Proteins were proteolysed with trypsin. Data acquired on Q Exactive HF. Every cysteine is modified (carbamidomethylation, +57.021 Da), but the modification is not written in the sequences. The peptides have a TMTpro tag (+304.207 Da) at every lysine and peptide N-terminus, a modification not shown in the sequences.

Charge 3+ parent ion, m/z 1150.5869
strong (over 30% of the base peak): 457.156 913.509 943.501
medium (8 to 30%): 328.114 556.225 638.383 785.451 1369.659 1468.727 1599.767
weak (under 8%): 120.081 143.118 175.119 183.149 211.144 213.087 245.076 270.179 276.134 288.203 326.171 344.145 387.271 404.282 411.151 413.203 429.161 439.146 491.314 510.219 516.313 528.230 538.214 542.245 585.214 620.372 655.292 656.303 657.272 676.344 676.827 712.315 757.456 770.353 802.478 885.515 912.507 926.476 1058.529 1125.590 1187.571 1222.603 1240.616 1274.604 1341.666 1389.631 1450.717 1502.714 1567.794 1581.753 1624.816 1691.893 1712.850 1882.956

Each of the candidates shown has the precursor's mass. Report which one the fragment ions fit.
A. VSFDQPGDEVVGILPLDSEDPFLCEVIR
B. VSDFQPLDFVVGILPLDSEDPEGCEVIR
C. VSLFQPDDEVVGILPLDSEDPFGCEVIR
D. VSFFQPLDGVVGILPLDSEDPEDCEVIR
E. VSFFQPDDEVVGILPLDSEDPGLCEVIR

E, peptide VSFFQPDDEVVGILPLDSEDPGLCEVIR.

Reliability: high, 99%
Peaks accounted for: 120.081 (imm(F)), 175.119 (y1), 183.149 (int LP-CO), 211.144 (int LP), 213.087 (int PD), 245.076 (int DE), 270.179 (int VGI), 276.134 (int FQ), 288.203 (y2), 326.171 (int PLD), 328.114 (int PDD), 344.145 (int DEV), 387.271 (y3), 404.282 (b1), 413.203 (int PLDS), 429.161 (int SEDP), 457.156 (int PDDE), 491.314 (b2), 516.313 (y4), 542.245 (int PLDSE), 556.225 (int PDDEV), 620.372 (b3-H2O), 638.383 (b3), 655.292 (int PDDEVV), 656.303 (int PGLCEV), 657.272 (int PLDSED), 676.344 (y5), 757.456 (a4), 785.451 (b4), 885.515 (a5), 913.509 (b5), 926.476 (y8-NH3), 943.501 (y8), 1058.529 (y9), 1125.590 (b7), 1187.571 (y10), 1222.603 (b8-H2O), 1240.616 (b8), 1274.604 (y11), 1341.666 (a9), 1369.659 (b9), 1389.631 (y12), 1450.717 (b10-H2O), 1468.727 (b10), 1502.714 (y13), 1567.794 (b11), 1581.753 (y14-H2O), 1599.767 (y14), 1624.816 (b12), 1712.850 (y15), 1882.956 (y17)